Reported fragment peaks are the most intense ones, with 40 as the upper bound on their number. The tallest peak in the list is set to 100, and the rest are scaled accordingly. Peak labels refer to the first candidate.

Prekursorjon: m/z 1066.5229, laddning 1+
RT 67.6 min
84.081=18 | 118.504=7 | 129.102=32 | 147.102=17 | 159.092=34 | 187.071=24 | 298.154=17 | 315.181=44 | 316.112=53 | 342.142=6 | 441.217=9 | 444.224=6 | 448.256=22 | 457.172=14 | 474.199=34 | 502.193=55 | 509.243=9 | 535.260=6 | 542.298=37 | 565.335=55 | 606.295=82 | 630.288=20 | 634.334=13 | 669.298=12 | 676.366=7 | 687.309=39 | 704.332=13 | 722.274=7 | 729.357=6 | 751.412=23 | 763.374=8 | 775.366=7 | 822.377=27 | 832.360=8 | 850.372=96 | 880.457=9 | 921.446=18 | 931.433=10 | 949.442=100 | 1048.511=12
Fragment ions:
565.34	y(5)
751.41	y(6) +W
880.46	y(7) +E
187.07	b(2) +GE
316.11	b(3) +E
502.19	b(4) +W
630.29	b(5) +K
687.31	b(6) +G
850.37	b(7) +Y
949.44	b(8) +V
669.30	b(6)-H2O
832.36	b(7)-H2O
931.43	b(8)-H2O
474.20	a(4)
822.38	a(7)
921.45	a(8)
1048.51	precursor-H2O
315.18	internal WK
444.22	internal EWK
448.26	internal KGYV
84.08	imm. K-NH3
159.09	imm. W
Matches:
1. GEEWKGYVV - 99%
Formula: C50H71N11O15; Precursor mass error: +2.4 ppm; Matched intensity: 71%; Cleavages seen: 7 of 8; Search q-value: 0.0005; Source protein: Small ribosomal subunit protein eS6 (RPS6, P62753); Protein positions: 42-50

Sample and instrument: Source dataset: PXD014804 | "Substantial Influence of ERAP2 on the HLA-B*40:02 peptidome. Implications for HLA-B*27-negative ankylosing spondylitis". Organism(s): Homo sapiens. The study asks how the aminopeptidase ERAP2 shapes the peptide repertoire presented by HLA-B*40:02, an MHC class I allele linked to ankylosing spondylitis. HLA-B*40:02-bound peptides from wild-type and CRISPR ERAP2-knockout C1R-B*40:02 transfectant cells were compared by label-free quantitative LC-MS/MS, with three independent preparations per cell line. Conditions of this sample: strain: HMy2.C1R transfected with HLA-B*40:02; material: B lymphoblastoid cells; extract: HLA class I-bound peptides (W6/32 immunoaffinity, acid elution). The spectra come from peptides that were not subjected to protease digestion. The mass spectrometer used was Q Exactive, with HCD as the fragmentation method.